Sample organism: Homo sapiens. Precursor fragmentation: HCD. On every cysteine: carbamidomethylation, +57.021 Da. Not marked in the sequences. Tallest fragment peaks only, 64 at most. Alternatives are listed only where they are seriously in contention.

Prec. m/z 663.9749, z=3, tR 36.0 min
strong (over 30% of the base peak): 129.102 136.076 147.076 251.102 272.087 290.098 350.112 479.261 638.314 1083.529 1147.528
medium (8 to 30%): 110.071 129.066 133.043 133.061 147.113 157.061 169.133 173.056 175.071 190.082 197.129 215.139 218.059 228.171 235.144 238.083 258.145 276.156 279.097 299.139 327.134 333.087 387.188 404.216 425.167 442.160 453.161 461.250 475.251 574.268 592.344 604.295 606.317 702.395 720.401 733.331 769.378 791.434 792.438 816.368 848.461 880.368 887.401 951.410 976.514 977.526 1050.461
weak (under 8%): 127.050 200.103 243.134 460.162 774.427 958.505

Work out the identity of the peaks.
147.113: y1 +K
276.156: y2 +E
404.216: y3 +Q
475.251: y4 +A
604.295: y5 +E
733.331: y6 +E
880.368: y7 +M(+15.99)
951.410: y8 +A
1050.461: y9 +V
1147.528: y10 +P
574.268: y10++
638.314: y11++ +K
769.378: y13++ +YV
175.071: b2 +SS
290.098: b3 +D
453.161: b4 +Y
129.102: y1-H2O
258.145: y2-H2O
387.188: y3-NH3
816.368: y7-CH4SO
1083.529: y10-CH4SO
606.317: y11-CH4SO++
157.061: b2-H2O
272.087: b3-H2O
147.076: a2
425.167: a4
442.160: int DYY
136.076: imm Y

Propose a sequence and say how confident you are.
SSDYYVKPVAM(+15.99)EEAQEK
Assignment confidence: 99%

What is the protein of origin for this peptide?
S-arrestin (SAG, P10523), residues 255 to 271.